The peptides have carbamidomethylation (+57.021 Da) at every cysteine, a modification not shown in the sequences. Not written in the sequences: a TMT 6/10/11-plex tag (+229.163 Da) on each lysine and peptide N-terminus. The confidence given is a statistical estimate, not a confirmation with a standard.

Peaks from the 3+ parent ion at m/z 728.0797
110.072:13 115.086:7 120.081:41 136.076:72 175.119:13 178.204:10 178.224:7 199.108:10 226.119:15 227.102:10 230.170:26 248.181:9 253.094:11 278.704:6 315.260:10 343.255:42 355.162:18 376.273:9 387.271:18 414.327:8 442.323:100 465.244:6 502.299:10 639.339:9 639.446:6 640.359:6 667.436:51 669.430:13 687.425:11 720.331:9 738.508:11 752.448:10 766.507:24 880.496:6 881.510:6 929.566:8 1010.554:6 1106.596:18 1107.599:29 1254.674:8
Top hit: LVPQVYFPEQIHDVIR
Estimated confidence: 99%
Next best: none close
Mods: only the fixed ones | Formula: C100[13C]4H161N24[15N]O26 | Calculated monoisotopic mass: 2181.2149 Da | Precursor error: +1.1 ppm | Bonds covered: 11 of 15 | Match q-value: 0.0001 | From protein: Neutral cholesterol ester hydrolase 1 (Nceh1, Q8BLF1) | Location: 149-164 | Taxon: Mus musculus | Residues whose order the peaks leave open: P3-Q4, P8-E9, I11-H12, V14-I15
Matched peaks:
mz,ion
175.119,y1 +R
387.271,y3 +VI
502.299,y4 +D
752.448,y6 +IH
880.496,y7 +Q
1106.596,y9 +PE
343.255,b1 +L
442.323,b2 +V
667.436,b4 +PQ
766.507,b5 +V
929.566,b6 +Y
315.260,a1
414.327,a2
738.508,a5
199.108,int PE-CO
226.119,int PQ
227.102,int PE
253.094,int HD
355.162,int PEQ
465.244,int IHDV
720.331,int PEQIHD
110.072,Imm-H
120.081,Imm-F
136.076,Imm-Y
230.170,intact tag

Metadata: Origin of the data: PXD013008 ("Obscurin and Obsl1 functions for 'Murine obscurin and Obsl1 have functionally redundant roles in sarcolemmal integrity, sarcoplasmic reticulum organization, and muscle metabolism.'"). The specimen is from Mus musculus. Recorded for this sample: run type: fraction series; material: soleus muscle. Cleaved with trypsin. Instrument and fragmentation method: LTQ Orbitrap Elite, HCD.